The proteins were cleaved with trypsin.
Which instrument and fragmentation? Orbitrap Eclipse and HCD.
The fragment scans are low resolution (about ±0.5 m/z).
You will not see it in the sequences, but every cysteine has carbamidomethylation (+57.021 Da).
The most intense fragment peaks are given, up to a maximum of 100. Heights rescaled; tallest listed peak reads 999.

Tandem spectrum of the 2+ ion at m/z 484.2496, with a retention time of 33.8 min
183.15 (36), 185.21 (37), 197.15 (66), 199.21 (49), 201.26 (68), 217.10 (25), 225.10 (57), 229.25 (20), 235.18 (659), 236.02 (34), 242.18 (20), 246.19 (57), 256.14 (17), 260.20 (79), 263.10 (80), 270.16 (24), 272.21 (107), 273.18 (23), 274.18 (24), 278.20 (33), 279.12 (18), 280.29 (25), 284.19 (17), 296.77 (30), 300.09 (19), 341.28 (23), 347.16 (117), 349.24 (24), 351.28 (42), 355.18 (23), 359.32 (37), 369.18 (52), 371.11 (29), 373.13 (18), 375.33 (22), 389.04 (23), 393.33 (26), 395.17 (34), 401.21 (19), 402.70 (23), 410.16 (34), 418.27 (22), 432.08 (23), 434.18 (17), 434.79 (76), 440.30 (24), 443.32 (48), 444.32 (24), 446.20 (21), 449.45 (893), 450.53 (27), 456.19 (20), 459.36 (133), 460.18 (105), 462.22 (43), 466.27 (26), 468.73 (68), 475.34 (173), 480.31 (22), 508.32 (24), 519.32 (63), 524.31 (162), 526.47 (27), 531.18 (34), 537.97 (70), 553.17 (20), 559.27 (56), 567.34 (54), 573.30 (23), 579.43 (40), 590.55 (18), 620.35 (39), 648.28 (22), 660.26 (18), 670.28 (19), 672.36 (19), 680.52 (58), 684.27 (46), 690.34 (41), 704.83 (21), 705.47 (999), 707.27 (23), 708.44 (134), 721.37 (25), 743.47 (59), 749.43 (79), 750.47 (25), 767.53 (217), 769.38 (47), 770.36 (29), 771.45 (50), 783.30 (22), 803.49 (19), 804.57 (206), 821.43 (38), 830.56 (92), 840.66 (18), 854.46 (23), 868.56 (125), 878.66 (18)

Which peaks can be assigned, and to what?
y3 +IVK at 359.32 | y4 +C at 519.32 | y6 +GE at 705.47 | y7 +V at 804.57 | b2 +YV at 263.10 | b4 +GE at 449.45 | b7 +CIV at 821.43 | a2 at 235.18 | prec-H2O++ at 475.34 | b4 13C at 450.53

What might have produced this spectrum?
* YVGECIVK	secure, 98%